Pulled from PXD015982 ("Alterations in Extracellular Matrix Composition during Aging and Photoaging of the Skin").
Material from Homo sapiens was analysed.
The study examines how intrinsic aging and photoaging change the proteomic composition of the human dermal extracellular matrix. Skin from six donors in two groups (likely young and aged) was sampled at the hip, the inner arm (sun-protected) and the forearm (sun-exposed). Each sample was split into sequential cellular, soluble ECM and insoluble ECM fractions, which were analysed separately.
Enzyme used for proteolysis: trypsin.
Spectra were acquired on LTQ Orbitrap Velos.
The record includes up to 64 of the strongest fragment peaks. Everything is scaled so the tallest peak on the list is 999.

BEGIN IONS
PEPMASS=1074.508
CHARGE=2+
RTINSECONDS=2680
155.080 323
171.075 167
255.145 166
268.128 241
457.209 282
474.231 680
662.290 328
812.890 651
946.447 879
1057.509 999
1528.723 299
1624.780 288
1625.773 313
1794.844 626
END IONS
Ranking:
1) GAAGPP[Oxidation]GPP[Oxidation]GAAGTPGLQGMP[Oxidation]GER | 35%
2) something else | 65%
Measured neutral mass: 2147.001 Da
Peak labels: 474.231: y4, 662.290: y6, 1057.509: y10, 1624.780: y17, 812.890: y17++, 1794.844: y19, 946.447: y20++, 457.209: y4-NH3, 155.080: internal GP, 171.075: internal P[Oxidation]G, 268.128: internal GPP[Oxidation], 1625.773: y17 13C